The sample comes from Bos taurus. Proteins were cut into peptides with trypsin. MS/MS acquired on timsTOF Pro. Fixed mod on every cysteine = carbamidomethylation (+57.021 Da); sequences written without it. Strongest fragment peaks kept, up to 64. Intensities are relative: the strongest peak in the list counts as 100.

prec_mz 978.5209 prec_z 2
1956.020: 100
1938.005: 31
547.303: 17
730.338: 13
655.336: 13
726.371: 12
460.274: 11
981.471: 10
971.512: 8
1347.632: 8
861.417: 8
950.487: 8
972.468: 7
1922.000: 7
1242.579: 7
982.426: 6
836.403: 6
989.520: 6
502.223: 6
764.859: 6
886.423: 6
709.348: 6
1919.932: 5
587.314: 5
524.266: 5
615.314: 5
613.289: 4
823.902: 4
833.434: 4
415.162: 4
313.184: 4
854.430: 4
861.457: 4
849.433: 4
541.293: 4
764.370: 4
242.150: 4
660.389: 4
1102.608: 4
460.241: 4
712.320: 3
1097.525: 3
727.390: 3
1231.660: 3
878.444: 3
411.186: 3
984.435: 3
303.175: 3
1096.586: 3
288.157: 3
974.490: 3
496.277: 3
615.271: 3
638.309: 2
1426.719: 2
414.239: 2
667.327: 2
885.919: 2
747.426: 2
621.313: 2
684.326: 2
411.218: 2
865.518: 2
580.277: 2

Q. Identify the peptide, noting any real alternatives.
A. QLADLNAQLQNSISLAEK
Confidence: 0.99

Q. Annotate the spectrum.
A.
460.27 y4
547.30 y5
660.39 y6
747.43 y7
861.46 y8
989.52 y9
1102.61 y10
242.15 b2
313.18 b3
541.29 b5
655.34 b6
726.37 b7
854.43 b8
971.51 y9-H2O
849.43 y16-NH3(2+)
411.19 b4-NH3
524.27 b5-NH3
638.31 b6-NH3
709.35 b7-NH3
950.49 b9-NH3
1956.02 prec